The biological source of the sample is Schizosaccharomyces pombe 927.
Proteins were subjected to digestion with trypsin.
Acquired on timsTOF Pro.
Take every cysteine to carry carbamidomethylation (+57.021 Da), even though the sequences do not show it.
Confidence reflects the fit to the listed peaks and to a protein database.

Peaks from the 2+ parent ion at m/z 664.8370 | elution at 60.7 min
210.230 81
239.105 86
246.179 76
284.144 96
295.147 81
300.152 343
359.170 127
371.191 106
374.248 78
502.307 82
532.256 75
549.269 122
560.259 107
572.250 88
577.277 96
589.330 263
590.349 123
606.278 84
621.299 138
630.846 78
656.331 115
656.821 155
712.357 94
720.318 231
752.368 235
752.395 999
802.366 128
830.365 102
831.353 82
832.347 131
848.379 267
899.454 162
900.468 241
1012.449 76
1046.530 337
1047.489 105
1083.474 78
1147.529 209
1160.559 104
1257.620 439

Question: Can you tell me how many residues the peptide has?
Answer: 11 residues long.

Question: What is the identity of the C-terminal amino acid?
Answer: K, lysine.

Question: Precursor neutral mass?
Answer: In daltons, 1327.659, from (m/z − 1.00728) × 2.

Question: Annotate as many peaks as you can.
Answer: 246.179: y2, 502.307: y4, 589.330: y5, 752.395: y6, 899.454: y7, 1046.530: y8, 1160.559: y9, 1257.620: y10, 577.277: b5, 1083.474: b9, 560.259: b5-NH3, 656.331: prec-NH3(2+), 359.170: internal-PNF, 572.250: internal-NFFY

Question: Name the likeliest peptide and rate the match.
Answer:
#1 APNFFYSQQVK - firm, 99%

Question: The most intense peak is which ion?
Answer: m/z 752.395 represents y6, namely the last 6 residues (YSQQVK), charge 1+.

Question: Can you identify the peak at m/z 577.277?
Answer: The ion observed at m/z 577.277 is b5. It represents the first 5 residues (APNFF), charge 1+.

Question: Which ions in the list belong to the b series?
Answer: b5 and b9.

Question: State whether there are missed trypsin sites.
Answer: The peptide contains none.